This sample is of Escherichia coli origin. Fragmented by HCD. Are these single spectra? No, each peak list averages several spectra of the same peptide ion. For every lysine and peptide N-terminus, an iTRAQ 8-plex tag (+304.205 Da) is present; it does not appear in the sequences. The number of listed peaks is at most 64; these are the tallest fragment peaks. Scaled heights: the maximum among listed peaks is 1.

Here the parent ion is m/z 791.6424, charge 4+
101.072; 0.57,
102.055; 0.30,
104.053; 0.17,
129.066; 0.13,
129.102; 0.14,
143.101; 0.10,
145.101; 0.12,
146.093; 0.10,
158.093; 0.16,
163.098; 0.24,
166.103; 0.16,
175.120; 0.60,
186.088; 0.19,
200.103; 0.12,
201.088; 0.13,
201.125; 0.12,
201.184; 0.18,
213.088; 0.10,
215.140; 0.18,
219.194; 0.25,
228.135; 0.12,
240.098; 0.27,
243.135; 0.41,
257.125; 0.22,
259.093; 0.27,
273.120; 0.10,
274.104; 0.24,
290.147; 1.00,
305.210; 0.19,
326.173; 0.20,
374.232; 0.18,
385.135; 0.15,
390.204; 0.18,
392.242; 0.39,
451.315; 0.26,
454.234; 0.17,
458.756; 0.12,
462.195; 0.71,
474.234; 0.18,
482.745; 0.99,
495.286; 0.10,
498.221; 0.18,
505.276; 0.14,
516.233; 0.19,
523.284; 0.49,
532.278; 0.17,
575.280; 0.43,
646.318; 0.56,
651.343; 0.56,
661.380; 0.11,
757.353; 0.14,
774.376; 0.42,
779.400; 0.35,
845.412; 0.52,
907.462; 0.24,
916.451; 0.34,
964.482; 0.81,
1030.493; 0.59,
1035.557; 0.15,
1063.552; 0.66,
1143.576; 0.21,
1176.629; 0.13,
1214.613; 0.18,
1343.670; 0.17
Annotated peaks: 101.072 [immonium Q] | 102.055 [immonium E] | 104.053 [immonium M] | 158.093 [y1-NH3] | 175.120 [y1] | 186.088 [QG internal] | 200.103 [AQ internal] | 201.088 [EA internal] | 215.140 [LE-CO internal] | 228.135 [LN internal] | 243.135 [LE internal] | 257.125 [QQ internal] | 259.093 [EE internal] | 273.120 [y2-NH3] | 274.104 [TGD internal] | 290.147 [y2] | 305.210 [tag ion] | 392.242 [b1] | 462.195 [y4] | 495.286 [a2] | 505.276 [b2-H2O] | 523.284 [b2] | 575.280 [y5] | 646.318 [y6] | 651.343 [b3] | 757.353 [y7-NH3] | 774.376 [y7] | 779.400 [b4] | 845.412 [y8] | 907.462 [b5] | 916.451 [y9] | 964.482 [b6] | 1030.493 [y10] | 1035.557 [a7] | 1063.552 [b7] | 1143.576 [y11] | 1176.629 [b8] | 1214.613 [y12] | 1343.670 [y13]
Candidate peptides:
- SMQQQGVLETGDLEEALNAAQAIGDDR (99%)
Elemental formula: C123[13C]7H215N38[15N]O50S
Explained intensity: 72%
Backbone bonds with an ion: 20 of 26
Protein match: Uncharacterized protein YpfJ (ypfJ, P64429)
Position in protein: 216-242
Protein's organism: Escherichia coli
Stretches of unproven order: E9-E14, G24-D25